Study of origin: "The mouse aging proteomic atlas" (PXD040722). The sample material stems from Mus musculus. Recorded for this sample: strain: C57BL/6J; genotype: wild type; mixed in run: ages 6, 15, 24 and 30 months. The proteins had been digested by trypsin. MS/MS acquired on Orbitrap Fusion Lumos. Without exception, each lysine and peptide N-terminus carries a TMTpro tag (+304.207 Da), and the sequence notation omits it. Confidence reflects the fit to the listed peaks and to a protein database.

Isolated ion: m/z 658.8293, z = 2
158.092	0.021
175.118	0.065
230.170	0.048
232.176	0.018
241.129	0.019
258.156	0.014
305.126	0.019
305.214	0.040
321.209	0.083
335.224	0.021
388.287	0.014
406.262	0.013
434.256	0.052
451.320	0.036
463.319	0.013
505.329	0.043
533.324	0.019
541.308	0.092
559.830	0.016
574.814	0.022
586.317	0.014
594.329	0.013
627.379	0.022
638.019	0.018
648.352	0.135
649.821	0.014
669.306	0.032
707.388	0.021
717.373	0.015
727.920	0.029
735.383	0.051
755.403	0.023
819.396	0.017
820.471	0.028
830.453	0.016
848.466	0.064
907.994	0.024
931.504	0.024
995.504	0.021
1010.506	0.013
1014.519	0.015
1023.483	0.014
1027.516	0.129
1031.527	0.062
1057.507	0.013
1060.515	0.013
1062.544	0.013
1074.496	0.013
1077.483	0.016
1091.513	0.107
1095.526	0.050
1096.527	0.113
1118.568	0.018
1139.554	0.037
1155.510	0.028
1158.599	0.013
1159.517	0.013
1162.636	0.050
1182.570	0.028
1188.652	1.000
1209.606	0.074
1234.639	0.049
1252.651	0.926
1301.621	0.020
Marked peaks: 175.118 y1, 669.306 y5, 434.256 b1, 533.324 b2, 648.352 b3, 735.383 b4, 848.466 b5, 995.504 b6, 158.092 y1-17, 258.156 y2-64, 305.126 y2-17, 819.396 y7-64, 717.373 b4-18, 830.453 b5-18, 931.504 b6-64, 406.262 a1, 505.329 a2, 707.388 a4, 820.471 a5, 649.821 parent-18^2+, 305.214 whole tag
Proposed peptide: EVDSLM[Oxidation]M[Oxidation]R, 90%
Modified residues: oxidation on M6 and oxidation on M7 | Calculated monoisotopic mass: 1315.6437 Da | Intensity explained: 18% | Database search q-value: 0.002 | Protein match: Unconventional myosin-XVIIIa (Myo18a, A0A4Y5WWJ7) | Protein positions: 2394-2401 | Organism: Mus musculus | Precursor neutral mass: 1315.644 Da | Order not fixed by the main ion series: none